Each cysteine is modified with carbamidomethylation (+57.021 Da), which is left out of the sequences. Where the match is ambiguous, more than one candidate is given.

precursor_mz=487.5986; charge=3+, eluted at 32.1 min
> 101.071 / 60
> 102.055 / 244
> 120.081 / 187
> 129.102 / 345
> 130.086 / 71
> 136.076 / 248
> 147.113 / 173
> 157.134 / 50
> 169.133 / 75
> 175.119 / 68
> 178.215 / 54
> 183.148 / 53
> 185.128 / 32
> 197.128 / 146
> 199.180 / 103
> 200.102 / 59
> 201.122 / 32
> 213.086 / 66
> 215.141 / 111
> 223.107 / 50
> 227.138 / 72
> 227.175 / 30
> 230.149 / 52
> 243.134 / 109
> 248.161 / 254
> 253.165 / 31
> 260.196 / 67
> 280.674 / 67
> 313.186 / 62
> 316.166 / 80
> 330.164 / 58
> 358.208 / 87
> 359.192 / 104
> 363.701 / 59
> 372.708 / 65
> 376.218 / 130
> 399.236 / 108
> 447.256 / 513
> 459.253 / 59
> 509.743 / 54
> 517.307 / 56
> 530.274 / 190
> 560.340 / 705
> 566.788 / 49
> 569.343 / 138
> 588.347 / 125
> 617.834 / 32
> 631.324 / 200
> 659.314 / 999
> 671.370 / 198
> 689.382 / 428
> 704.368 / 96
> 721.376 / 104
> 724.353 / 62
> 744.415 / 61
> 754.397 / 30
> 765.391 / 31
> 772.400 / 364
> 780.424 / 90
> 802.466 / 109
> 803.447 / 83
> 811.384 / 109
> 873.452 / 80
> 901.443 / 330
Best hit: LREMELELAQTK
Est. probability: 0.99
Could also be: none close
Monoisotopic mass: 1459.7705 Da
Mass error: +2.4 ppm
Share of listed intensity explained: 72%
Bonds covered: 9 of 11
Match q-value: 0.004
Assigned peaks: b5 = 659.314, y5 = 560.340, y4 = 447.256, y6 = 689.382, b6 = 772.400, y1-H2O = 129.102, b7 = 901.443, y2 = 248.161, immonium E = 102.055, a5 = 631.324, y6-H2O = 671.370, b4 = 530.274, y1 = 147.113, y3 = 376.218, internal-EL-CO = 215.141, y7 = 802.466, internal-EL = 243.134, b3 = 399.236, y3-NH3 = 359.192, y3-H2O = 358.208, a7 = 873.452, y1-NH3 = 130.086, y5++ = 280.674, internal-LAQ = 313.186, a6 = 744.415, immonium Q = 101.071, internal-AQ = 200.102, b5++ = 330.164, y2-H2O = 230.149, internal-LA-CO = 157.134, internal-LA = 185.128, b2-NH3 = 253.165, b6-H2O = 754.397

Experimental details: Synthetic tryptic peptide pools, 1 h LC gradient, Orbitrap Fusion Lumos, DDA with HCD, ion trap CID, ETD fragmentation methods. Sample details: run type: standard; material: synthetic tryptic peptide pool. MS2 fragmentation method: HCD. Material: synthetic peptides.